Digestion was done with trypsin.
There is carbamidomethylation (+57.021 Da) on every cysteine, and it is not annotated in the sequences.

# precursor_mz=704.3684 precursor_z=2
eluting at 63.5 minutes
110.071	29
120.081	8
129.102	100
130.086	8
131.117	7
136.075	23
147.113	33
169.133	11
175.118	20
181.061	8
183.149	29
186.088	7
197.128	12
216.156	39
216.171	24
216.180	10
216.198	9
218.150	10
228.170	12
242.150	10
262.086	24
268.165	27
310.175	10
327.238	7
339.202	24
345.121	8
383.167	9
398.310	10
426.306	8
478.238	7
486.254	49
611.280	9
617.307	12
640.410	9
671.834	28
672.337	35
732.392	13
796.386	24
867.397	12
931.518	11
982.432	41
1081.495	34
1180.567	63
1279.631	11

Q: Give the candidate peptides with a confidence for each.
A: KVVVDYSGPNMAK (99%)

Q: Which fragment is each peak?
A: y(1)-H2O = 129.102 | y(1)-NH3 = 130.086 | immonium Y = 136.075 | y(1) = 147.113 | y(2) = 218.150 | b(2) = 228.170 | b(3) = 327.238 | a(4) = 398.310 | b(4) = 426.306 | y(6) = 617.307 | y(8) = 867.397 | y(9) = 982.432 | y(10) = 1081.495 | y(11) = 1180.567 | y(12) = 1279.631

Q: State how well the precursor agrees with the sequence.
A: The computed m/z is 704.3687; the error is therefore -0.4 ppm.